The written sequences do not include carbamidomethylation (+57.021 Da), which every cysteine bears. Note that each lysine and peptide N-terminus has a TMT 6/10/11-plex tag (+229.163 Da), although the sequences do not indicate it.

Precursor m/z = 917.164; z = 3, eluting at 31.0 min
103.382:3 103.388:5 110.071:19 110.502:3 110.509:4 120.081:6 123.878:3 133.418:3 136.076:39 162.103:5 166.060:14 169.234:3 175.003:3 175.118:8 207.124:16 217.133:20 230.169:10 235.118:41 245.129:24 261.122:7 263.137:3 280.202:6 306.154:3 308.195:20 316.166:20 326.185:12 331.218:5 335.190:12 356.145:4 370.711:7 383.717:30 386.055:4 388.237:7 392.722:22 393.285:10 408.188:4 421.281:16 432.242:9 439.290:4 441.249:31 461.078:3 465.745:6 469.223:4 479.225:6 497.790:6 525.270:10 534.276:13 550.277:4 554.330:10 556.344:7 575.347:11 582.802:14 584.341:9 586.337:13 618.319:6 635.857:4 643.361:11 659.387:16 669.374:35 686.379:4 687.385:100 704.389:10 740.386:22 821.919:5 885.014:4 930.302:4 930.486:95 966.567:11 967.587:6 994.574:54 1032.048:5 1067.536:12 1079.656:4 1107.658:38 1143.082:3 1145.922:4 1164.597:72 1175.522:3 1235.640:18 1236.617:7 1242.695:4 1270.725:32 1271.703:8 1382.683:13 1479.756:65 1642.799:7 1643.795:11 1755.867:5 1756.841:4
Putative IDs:
1. TGPTTPPLIYPFAPHPEELSLSR (near certain, 99%)
Modifications: only the fixed ones; Formula: C125[13C]4H198N29[15N]O36; Theoretical neutral mass: 2748.4690 Da; Backbone bonds with an ion: 15 of 22; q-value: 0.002; Stretches of unproven order: P3-T4, P6-L8, P16-E17, L19-S22
Fragment assignments:
  687.385 b5+
  930.486 y8+
  1164.597 y10+
  1479.756 y13+
  994.574 b8+
  235.118 internal-PH
  136.076 Imm-Y
  1107.658 b9+
  669.374 b5-H2O+
  1270.725 b10+
  245.129 internal-PF
  740.386 y13++
  316.166 internal-PFA
  217.133 internal-PF-CO
  308.195 internal-PPL
  110.071 Imm-H
  1235.640 y11+
  659.387 a5+
  207.124 internal-PH-CO
  421.281 internal-PPLI
  582.802 y10++
  1382.683 y12+
  534.276 y9++
  586.337 b4+
  1067.536 y9+
  575.347 y5+
  1643.795 y14+ 13C
  704.389 y6+
  525.270 y9-H2O++
  230.169 intact tag
  584.341 internal-PPLIY
  175.118 y1+
  388.237 b2+
  261.122 internal-YP
  1642.799 y14+
  479.225 internal-YPFA
  465.745 y8++
  120.081 Imm-F
  618.319 y11++
  331.218 b1+
  1032.048 y18++
  821.919 y14++
  550.277 internal-PFAPH
  686.379 y6-H2O+
  356.145 internal-PEE
  1079.656 a9+
  408.188 internal-YPF
  306.154 internal-APH

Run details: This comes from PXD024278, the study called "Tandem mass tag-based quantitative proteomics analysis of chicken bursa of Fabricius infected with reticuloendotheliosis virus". The biological source of the sample is Gallus gallus. Conditions of this sample: strain: specific-pathogen-free chicken; material: bursa of Fabricius; fraction: 8. Enzyme used for proteolysis: trypsin. Instrument: Q Exactive Plus; fragmentation: HCD.